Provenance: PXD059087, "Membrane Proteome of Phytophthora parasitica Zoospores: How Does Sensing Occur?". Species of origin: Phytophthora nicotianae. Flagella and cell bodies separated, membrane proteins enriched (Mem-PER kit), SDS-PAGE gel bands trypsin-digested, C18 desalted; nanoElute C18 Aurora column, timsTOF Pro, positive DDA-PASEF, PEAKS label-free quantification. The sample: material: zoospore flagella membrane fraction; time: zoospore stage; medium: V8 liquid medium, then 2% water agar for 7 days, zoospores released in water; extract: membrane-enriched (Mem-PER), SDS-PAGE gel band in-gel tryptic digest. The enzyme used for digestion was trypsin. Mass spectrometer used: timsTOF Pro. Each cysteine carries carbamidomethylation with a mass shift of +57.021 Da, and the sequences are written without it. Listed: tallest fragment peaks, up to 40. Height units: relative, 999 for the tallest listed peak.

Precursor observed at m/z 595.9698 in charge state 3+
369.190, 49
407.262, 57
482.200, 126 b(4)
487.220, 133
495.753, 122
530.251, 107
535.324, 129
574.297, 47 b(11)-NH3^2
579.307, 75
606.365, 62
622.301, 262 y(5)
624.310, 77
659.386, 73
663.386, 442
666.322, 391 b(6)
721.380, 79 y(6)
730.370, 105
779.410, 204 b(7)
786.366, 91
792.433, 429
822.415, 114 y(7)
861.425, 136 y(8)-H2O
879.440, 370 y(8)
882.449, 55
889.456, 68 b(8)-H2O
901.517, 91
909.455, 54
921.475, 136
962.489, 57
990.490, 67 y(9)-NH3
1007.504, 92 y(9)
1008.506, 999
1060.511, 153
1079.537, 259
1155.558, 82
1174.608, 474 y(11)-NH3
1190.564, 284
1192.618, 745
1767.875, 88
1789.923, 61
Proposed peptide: HSEQLALQGTVCLSSR, probable, 90%
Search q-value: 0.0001
Measured neutral mass: 1784.888 Da
Order taken from the database: H1-Q4, L5-A6, C12-R16